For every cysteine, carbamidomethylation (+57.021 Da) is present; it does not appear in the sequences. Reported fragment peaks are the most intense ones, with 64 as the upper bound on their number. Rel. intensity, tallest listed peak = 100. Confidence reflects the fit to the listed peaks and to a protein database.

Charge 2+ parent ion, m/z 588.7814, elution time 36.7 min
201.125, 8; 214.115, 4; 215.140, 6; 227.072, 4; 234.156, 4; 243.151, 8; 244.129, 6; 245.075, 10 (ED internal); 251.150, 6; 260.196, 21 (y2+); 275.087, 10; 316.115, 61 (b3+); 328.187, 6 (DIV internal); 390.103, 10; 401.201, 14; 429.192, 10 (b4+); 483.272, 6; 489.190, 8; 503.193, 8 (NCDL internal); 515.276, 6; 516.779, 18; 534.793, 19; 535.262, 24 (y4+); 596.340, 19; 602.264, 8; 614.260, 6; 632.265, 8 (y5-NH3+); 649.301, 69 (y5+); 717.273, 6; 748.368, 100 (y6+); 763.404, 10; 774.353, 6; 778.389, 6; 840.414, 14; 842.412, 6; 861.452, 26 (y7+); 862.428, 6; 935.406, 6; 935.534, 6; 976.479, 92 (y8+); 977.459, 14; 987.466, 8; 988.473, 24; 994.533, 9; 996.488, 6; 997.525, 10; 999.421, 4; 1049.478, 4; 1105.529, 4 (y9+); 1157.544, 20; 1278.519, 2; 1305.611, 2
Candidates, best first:
1. AEDIVNCDLK | 99%
Mods: only the fixed ones
Chemical formula: C48H81N13O19S
Monoisotopic mass: 1175.5492 Da
Error: -0.8 ppm
Matched intensity: 56%
Bonds covered: 7 of 9
Observed mass: 1175.548 Da
Order not fixed by the main ion series: C7-D8, L9-K10

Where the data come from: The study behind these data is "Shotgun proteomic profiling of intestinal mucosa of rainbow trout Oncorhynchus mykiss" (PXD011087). Organism: Oncorhynchus mykiss. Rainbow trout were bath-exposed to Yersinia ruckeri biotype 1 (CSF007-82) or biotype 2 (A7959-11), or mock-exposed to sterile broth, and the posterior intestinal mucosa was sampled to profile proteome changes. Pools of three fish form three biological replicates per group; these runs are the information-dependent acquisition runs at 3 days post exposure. Posterior intestinal mucosa scraped, pooled from 3 fish, lysed in urea/thiourea/CHAPS buffer, FASP digestion with trypsin/Lys-C, iRT peptides spiked; microflow C18 LC on TripleTOF 5600+, information-dependent acquisition (Top-40) for library, SWATH for quantification. Recorded for this sample: material: posterior intestinal mucosa; treatment: mock exposure (sterile tryptic soya broth); time: 3 days post exposure; extract: FASP tryptic digest. Digested with trypsin. The instrument was TripleTOF 5600.